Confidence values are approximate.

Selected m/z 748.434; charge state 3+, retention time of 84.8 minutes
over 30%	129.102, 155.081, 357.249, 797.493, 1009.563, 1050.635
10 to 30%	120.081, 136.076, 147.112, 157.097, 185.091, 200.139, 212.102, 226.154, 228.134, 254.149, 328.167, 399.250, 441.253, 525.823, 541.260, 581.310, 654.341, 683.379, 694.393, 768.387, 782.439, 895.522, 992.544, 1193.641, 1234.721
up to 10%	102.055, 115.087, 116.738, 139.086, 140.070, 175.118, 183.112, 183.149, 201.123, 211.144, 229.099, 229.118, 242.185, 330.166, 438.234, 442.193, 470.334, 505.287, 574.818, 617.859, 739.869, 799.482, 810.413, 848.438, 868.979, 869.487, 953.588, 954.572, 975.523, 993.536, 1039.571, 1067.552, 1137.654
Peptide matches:
  KLPNTEVLNPSPGVPMVIPIK - 99%
Mods: none; Formula: C103H175N25O28S; Share of listed intensity explained: 82%; Bonds covered: 13 of 20; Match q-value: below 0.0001; Protein match: Metallo-beta-lactamase domain-containing protein (AXG93_4542s1120, A0A176W220); Neutral mass: 2242.280 Da
What each peak is: 102.055 imm. E; 129.102 y(1)-H2O; 147.112 y(1); 155.081 PG internal; 157.097 GV internal; 183.149 LP-CO internal; 185.091 PS internal; 200.139 LN-CO internal; 201.123 EV-CO internal; 211.144 LP internal; 212.102 PN internal; 228.134 LN internal; 229.099 PM internal; 229.118 EV internal; 242.185 b(2); 254.149 PGV internal; 328.167 VPM internal; 330.166 TEV internal; 357.249 y(3); 399.250 y(7) 2+; 438.234 PSPGV internal; 441.253 PMVI internal; 442.193 PNTE internal; 470.334 y(4); 505.287 b(9) 2+; 525.823 y(10) 2+; 541.260 PNTEV internal; 581.310 PGVPMV internal; 617.859 y(12) 2+; 654.341 PNTEVL internal; 683.379 b(6); 782.439 b(7); 797.493 y(7); 895.522 b(8); 953.588 y(9); 992.544 b(19) 2+; 1009.563 b(9); 1050.635 y(10); 1137.654 y(11); 1193.641 b(11); 1234.721 y(12)

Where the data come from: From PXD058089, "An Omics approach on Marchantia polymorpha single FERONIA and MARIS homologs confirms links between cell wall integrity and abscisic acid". The sample under study is from Marchantia polymorpha. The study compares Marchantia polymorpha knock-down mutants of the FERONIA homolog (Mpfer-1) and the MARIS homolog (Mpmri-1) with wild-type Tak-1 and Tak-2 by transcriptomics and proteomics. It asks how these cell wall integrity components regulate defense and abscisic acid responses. Recorded for this sample: run type: fraction series; material: thallus with rhizoids; pooled conditions: Tak-1, Tak-2, Mpfer-1, Mpmri-1; extract: strong cation exchange fractionation; fraction: SCX fraction 8. Enzymatic digestion was performed using trypsin. The measurements used Q Exactive Plus as the mass spectrometer and HCD for fragmentation.